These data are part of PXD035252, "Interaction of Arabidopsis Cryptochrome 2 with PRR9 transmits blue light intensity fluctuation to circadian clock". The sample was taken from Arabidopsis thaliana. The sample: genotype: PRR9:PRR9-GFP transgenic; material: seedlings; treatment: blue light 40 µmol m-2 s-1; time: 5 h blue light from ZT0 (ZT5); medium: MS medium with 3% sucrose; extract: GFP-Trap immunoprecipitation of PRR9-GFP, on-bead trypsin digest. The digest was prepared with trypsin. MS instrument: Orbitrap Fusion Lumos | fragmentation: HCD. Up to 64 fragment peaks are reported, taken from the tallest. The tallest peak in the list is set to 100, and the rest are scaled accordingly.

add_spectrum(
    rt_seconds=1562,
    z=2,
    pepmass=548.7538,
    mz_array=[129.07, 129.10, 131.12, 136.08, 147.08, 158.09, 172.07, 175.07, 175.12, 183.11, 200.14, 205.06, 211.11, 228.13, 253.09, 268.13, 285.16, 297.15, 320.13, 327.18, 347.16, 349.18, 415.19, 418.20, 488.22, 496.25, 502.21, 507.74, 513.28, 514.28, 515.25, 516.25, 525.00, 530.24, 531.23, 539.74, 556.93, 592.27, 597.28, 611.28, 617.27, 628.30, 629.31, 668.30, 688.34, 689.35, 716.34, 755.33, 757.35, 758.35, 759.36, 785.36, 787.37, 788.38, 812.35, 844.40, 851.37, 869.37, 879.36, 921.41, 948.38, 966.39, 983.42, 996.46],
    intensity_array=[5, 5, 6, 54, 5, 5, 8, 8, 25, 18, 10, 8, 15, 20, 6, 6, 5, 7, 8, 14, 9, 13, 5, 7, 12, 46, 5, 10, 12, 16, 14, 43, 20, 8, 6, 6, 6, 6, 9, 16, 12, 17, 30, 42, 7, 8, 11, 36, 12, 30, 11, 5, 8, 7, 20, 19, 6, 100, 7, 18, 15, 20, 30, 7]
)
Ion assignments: y1 (175.12), y3 (349.18), y4 (496.25), y5 (611.28), y6 (668.30), y7 (755.33), y8 (812.35), y9 (869.37), y10 (983.42), b2 (228.13), b3 (285.16), y1-NH3 (158.09), y9-H2O (851.37), y10-NH3 (966.39), b2-NH3 (211.11), b3-NH3 (268.13), a2 (200.14), prec-H2O²⁺ (539.74), internal SS-CO (147.08), internal NG (172.07), internal SS (175.07), internal GDF (320.13)
Top candidate: LNGGSGDFSSR
Certainty: secure
Other candidates: none close
Share of listed intensity explained: 46%; Residues whose order the peaks leave open: none